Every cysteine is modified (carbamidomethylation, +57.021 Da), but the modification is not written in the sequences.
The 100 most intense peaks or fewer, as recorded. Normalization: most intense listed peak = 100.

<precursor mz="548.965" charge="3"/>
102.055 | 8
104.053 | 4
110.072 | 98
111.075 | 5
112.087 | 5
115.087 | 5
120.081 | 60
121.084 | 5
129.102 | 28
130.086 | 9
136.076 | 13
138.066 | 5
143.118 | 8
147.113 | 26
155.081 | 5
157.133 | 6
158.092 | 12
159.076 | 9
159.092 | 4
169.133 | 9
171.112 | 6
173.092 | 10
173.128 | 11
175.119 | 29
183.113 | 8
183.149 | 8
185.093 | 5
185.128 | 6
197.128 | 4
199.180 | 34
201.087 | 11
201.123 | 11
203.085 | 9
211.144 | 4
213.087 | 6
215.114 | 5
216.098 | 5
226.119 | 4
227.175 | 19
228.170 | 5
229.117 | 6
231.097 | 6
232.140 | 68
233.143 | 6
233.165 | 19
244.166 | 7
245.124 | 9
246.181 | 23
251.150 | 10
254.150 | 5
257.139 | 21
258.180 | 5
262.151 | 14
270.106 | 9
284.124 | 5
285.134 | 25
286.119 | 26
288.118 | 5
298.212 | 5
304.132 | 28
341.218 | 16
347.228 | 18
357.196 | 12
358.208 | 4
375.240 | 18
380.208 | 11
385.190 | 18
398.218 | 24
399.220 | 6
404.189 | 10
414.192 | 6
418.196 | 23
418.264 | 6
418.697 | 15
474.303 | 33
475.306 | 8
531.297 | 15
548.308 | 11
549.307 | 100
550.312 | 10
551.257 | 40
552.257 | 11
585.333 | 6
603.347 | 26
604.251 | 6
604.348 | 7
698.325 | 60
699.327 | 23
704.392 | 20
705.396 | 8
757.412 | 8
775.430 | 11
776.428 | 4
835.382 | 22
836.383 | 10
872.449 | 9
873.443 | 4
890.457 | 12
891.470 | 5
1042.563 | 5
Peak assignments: 175.12 (y1); 262.15 (y2); 474.30 (y4); 603.35 (y5); 704.39 (y6); 775.43 (y7); 890.46 (y8); 227.18 (b2); 298.21 (b3); 158.09 (y1-NH3); 245.12 (y2-NH3); 358.21 (y3-NH3); 872.45 (y8-H2O); 199.18 (a2); 216.10 (int SAG); 270.11 (int AES-H2O); 288.12 (int AES); 102.06 (immonium E); 112.09 (immonium R-NH3); 475.31 (y4 M+1); 604.35 (y5 M+1); 705.40 (y6 M+1); 776.43 (y7 M+1)
Rank 1: LLAESAGLDATEVLSR
P(correct): 99%
Elemental formula: C70H121N19O26
Monoisotopic mass: 1643.8730 Da
Matched intensity: 20%
Cleavages seen: 9 of 15
Protein: T-complex protein 1 subunit theta (NCU07567, Q7S1Y6)
Position in protein: 451-466

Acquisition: The sample comes from Neurospora crassa. Conditions of this sample: strain: FGSC 2489; genotype: wild type; medium: Vogel's salts, pre-grown on 2% sucrose; treatment: glucomannodextrins; dose: 2 mM; time: 2 minute. The protease here was trypsin. These spectra were measured on Q Exactive.